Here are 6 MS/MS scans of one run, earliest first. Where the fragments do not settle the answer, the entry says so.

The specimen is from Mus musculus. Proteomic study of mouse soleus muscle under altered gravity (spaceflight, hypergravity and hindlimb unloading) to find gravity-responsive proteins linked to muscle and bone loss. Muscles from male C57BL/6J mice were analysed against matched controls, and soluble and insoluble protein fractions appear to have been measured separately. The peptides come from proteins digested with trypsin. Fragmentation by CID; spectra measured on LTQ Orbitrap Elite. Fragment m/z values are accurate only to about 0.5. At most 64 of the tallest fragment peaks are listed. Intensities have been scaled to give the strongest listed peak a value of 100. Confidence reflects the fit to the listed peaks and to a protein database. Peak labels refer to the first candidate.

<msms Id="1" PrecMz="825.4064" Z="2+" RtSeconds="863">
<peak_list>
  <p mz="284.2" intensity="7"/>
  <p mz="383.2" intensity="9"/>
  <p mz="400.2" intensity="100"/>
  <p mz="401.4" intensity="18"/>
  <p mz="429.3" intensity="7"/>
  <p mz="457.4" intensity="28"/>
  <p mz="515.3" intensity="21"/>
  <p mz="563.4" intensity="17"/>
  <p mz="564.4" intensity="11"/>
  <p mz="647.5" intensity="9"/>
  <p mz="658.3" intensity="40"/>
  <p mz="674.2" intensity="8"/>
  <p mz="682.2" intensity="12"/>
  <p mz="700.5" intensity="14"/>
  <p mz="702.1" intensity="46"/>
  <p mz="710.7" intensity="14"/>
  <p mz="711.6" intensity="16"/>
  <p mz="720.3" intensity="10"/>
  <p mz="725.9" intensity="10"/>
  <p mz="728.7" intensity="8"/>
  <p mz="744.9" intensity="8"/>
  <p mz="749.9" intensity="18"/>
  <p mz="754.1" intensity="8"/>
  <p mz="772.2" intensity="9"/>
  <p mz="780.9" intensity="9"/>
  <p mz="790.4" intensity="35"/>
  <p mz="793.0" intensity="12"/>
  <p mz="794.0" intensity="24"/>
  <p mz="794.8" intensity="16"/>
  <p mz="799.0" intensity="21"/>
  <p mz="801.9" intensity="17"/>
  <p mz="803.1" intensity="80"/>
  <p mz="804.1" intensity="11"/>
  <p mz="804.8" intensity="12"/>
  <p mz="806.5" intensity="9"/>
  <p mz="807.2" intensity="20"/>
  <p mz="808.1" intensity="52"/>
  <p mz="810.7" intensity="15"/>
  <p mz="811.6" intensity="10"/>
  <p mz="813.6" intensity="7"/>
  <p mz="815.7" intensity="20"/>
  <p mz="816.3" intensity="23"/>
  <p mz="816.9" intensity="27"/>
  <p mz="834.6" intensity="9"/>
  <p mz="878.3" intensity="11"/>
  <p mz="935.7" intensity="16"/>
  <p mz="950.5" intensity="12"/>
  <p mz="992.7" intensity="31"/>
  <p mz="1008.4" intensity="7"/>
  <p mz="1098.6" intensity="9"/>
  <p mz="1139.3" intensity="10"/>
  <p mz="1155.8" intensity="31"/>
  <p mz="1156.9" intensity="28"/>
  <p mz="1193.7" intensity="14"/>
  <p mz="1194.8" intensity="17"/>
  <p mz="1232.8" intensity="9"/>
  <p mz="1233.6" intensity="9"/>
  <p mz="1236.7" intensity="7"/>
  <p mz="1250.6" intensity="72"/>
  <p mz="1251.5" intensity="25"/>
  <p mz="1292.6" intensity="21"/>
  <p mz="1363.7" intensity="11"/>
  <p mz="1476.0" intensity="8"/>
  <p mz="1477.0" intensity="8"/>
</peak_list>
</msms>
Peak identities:
  400.2 y3
  515.3 y4
  700.5 y5
  992.7 y7
  1155.8 y8
  1292.6 y9
  658.3 b5
  950.5 b7
  1250.6 b9
  1476.0 b11
  383.2 y3-NH3
  702.1 y10-H2O^2
  816.3 prec-H2O^2
  1156.9 y8+i
  1251.5 b9+i
  1477.0 b11+i
Proposed sequence: TQQHYYEK(cam)DPKR
How sure: 0.70
Alternatives: none of these, probability 0.30

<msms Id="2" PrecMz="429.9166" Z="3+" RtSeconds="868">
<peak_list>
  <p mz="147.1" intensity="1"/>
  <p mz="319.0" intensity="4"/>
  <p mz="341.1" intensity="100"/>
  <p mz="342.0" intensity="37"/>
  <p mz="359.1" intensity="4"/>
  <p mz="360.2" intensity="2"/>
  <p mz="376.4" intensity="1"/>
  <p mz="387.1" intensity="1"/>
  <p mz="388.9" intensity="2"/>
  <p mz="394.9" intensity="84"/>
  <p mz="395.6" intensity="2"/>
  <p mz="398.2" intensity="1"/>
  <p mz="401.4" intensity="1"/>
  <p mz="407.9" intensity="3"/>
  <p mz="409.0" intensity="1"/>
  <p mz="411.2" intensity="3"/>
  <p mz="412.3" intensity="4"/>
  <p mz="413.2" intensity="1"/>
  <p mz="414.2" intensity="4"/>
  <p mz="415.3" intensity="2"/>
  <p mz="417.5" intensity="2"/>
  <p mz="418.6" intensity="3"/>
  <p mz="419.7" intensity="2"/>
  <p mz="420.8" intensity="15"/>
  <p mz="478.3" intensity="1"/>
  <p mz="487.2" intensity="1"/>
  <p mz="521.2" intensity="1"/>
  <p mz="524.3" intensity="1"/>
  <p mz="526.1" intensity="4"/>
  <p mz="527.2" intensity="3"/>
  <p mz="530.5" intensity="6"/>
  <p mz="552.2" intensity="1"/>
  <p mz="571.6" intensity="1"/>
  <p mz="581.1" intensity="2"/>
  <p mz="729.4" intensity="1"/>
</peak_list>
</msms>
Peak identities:
  412.3 y3
  341.1 b3
  413.2 y3+i
Proposed sequence: (cam)-IGIMPGHIHKK
How sure: 0.45
Alternatives: none of these, probability 0.55

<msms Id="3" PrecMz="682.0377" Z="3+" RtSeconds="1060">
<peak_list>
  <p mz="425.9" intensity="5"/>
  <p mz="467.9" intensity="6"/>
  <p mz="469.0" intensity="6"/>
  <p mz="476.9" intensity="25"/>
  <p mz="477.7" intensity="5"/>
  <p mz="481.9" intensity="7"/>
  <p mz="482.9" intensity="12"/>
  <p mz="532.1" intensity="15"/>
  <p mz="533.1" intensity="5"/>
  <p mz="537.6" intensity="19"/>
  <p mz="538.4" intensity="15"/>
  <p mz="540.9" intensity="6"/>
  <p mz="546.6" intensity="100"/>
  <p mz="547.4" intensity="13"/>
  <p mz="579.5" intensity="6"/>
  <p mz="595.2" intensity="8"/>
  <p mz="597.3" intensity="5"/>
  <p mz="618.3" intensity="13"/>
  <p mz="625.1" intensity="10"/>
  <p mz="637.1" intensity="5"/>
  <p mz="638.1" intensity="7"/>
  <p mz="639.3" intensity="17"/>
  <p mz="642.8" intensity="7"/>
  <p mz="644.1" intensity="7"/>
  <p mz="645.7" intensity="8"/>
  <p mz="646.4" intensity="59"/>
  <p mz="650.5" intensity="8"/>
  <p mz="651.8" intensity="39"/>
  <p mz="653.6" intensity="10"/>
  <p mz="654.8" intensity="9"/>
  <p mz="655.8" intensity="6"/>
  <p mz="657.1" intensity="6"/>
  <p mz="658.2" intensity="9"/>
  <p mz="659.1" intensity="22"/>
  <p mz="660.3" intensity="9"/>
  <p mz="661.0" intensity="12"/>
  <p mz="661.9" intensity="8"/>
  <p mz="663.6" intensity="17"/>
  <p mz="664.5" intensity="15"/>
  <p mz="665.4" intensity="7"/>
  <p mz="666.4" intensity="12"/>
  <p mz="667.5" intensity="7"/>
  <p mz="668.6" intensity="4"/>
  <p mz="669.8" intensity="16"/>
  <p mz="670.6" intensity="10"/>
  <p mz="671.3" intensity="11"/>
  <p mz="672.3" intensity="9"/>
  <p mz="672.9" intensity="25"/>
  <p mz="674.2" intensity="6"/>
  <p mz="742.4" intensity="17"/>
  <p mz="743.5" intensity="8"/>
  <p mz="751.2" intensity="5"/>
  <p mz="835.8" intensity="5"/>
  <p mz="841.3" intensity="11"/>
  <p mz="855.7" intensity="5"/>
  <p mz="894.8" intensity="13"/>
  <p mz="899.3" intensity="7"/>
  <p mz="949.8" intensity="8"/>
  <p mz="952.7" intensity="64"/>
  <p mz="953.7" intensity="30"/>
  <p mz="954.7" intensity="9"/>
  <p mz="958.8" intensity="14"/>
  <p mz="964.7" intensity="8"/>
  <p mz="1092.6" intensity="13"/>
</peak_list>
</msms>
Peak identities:
  671.3 y6
  742.4 y7
  952.7 y9
  476.9 y9^2
  540.9 y10^2
  894.8 y17^2
  958.8 y18^2
  964.7 b9
  482.9 b9^2
  1092.6 b10
  546.6 b10^2
  651.8 b12^2
  899.3 b17^2
  743.5 y7+i
  953.7 y9+i
Proposed sequence: KKGQ(deam)HAAEIQPLAQSHATK
How sure: 0.60
Alternatives: KKGQHAAEIQ(deam)PLAQSHATK, probability 0.10; none of these, probability 0.30
The site of the modification is ambiguous.

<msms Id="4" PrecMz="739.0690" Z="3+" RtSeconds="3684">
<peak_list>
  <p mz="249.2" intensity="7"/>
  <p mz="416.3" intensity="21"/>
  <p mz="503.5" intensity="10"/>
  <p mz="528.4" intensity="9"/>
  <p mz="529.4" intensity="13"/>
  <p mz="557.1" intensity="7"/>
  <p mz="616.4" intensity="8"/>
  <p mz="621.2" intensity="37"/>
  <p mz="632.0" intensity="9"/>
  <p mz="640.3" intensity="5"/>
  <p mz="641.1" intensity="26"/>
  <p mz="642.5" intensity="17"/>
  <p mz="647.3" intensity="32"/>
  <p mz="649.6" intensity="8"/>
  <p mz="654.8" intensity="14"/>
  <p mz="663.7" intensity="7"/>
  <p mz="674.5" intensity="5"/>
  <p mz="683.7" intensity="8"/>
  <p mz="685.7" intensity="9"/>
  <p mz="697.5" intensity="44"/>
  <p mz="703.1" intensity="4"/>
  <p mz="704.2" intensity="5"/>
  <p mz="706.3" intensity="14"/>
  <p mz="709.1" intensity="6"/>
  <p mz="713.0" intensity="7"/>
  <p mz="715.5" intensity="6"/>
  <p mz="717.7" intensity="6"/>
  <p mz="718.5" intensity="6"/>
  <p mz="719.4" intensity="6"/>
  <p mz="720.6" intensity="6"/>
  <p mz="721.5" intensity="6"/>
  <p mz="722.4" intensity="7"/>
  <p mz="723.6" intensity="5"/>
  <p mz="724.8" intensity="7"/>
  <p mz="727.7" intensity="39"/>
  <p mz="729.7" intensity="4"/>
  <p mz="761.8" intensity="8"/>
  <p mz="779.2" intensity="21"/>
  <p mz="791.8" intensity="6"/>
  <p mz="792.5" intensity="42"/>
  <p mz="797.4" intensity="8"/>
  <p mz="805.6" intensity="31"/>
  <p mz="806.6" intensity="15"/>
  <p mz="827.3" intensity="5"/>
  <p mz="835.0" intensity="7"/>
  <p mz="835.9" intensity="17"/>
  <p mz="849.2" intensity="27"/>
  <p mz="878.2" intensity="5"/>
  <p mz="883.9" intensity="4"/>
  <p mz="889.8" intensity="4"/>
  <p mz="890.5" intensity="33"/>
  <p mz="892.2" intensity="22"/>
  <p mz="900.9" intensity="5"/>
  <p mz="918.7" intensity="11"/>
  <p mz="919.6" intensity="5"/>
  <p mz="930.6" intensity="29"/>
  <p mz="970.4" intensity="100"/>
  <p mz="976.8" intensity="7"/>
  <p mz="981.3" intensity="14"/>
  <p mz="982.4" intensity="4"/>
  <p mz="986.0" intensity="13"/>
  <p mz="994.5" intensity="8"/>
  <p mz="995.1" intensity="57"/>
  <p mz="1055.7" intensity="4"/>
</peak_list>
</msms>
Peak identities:
  416.3 y4
  529.4 y5
  642.5 y6
  805.6 y7
  918.7 y8
  1055.7 y9
  621.2 y10^2
  685.7 y11^2
  994.5 y16^2
  649.6 b10^2
  706.3 b11^2
  616.4 b5-NH3
  715.5 b6-NH3
  528.4 y9^2 or y13^3
  806.6 y7+i
  919.6 y8+i
Proposed sequence: QVEYLVNEK(cam)HIYLLPSGR
How sure: 0.55
Alternatives: QVEYLVNE(cam)KHIYLLPSGR, probability 0.10; QVEYLVNEKH(cam)IYLLPSGR, probability 0.10; none of these, probability 0.25
The site of the modification is ambiguous.

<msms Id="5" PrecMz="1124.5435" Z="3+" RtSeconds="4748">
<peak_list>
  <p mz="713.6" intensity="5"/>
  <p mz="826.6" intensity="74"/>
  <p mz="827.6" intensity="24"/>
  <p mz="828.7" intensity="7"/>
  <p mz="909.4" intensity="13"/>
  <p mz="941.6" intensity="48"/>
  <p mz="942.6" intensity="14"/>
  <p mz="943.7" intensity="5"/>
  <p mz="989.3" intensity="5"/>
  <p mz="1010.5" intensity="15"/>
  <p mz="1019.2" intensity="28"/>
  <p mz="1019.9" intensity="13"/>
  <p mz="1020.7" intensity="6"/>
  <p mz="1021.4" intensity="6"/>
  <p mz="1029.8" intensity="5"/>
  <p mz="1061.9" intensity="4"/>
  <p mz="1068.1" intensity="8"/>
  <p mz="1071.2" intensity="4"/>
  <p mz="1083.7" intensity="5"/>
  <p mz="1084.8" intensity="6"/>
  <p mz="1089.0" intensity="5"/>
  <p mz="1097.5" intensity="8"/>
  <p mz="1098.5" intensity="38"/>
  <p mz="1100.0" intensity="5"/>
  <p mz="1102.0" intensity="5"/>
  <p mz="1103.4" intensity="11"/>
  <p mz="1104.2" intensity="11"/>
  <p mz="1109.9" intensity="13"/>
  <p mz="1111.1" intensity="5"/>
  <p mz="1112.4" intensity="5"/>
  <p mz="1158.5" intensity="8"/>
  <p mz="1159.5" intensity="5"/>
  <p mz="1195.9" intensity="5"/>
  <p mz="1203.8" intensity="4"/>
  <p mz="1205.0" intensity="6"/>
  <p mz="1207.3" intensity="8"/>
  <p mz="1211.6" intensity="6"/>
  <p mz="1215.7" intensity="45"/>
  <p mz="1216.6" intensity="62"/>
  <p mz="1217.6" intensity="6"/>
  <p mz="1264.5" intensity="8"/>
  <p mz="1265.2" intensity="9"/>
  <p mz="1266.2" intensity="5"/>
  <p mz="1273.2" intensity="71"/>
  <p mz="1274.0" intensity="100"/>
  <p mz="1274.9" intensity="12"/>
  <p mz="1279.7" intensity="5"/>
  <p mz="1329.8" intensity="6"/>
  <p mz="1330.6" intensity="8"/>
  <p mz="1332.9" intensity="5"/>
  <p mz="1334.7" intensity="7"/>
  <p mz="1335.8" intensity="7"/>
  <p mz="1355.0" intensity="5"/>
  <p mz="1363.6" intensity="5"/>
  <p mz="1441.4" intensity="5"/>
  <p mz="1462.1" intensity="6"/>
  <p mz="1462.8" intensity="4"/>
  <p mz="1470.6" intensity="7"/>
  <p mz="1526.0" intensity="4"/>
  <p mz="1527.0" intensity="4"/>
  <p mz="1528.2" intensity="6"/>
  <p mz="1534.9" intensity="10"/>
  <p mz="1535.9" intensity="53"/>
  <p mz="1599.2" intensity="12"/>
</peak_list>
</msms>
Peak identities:
  713.6 y6
  826.6 y7
  941.6 y8
  1203.8 y10
  1332.9 y11
  1019.2 y17^2
  1334.7 b12
  1084.8 b19^2
  1215.7 b21^2
  1273.2 b22^2
  1329.8 b23^2
  1534.9 b27^2
  1599.2 b28^2
  1264.5 b22-H2O^2 or b22-NH3^2
  827.6 y7+i
  942.6 y8+i
  1335.8 b12+i
Proposed sequence: IGIFSENEEVTDRAYTGREFDDLPLAEQR isolated at M+1
How sure: 0.70
Alternatives: IGIFSEN(deam)EEVTDRAYTGREFDDLPLAEQR, probability 0.10; IGIFSENEEVTDRAYTGREFDDLPLAEQ(deam)R, probability 0.10; none of these, probability 0.10

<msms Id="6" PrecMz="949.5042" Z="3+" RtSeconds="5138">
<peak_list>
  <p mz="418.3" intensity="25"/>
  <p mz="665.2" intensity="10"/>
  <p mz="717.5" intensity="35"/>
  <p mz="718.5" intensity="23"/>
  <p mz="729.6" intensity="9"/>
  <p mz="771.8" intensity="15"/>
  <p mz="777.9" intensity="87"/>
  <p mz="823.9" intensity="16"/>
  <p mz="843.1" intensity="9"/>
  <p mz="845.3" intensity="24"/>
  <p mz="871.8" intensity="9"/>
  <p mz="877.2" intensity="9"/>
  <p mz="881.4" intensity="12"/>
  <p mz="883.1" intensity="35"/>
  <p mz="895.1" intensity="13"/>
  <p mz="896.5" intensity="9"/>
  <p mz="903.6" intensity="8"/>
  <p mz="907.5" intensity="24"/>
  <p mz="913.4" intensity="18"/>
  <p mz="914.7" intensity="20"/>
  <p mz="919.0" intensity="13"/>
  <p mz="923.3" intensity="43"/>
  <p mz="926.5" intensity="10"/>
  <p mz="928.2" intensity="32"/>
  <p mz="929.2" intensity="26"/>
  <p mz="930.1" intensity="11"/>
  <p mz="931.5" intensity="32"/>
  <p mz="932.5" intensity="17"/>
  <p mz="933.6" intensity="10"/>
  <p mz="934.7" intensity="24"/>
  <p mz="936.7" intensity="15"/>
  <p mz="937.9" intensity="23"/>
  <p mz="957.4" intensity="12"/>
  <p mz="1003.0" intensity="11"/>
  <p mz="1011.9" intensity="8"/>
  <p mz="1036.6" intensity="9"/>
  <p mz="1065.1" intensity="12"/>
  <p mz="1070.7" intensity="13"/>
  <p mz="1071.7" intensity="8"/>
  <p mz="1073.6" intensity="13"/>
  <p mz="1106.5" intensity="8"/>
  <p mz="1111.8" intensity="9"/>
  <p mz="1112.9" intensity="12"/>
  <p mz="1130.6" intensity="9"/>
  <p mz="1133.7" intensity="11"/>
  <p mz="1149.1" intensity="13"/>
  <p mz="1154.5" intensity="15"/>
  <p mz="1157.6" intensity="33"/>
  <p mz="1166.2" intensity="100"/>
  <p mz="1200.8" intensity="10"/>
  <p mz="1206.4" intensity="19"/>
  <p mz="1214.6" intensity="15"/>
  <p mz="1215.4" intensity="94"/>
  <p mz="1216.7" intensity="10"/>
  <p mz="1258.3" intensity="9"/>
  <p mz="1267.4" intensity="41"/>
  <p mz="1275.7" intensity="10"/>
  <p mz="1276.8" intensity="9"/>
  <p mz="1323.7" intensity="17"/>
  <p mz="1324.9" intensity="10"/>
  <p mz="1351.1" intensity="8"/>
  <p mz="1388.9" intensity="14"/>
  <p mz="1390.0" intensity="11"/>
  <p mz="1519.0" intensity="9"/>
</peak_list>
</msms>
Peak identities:
  418.3 y4
  717.5 y7
  1200.8 y11
  665.2 y12^2
  843.1 y15^2
  907.5 y16^2
  1166.2 y20^2
  777.9 y20^3
  1267.4 y22^2
  1323.7 y23^2
  883.1 y23^3
  1275.7 b11
  1388.9 b12
  823.9 b14^2
  1157.6 b20^2
  1215.4 b21^2
  1351.1 b24^2
  845.3 y22^3 or y8
  1276.8 b11+i
  1390.0 b12+i
Proposed sequence: SLLSDPTYRELIEQ(deam)LQNKPSDLGTK
How sure: 0.60
Alternatives: SLLSDPTYRELIEQLQN(deam)KPSDLGTK, probability 0.15; SLLSDPTYRELIEQLQ(deam)NKPSDLGTK, probability 0.05; none of these, probability 0.20
The site of the modification is ambiguous.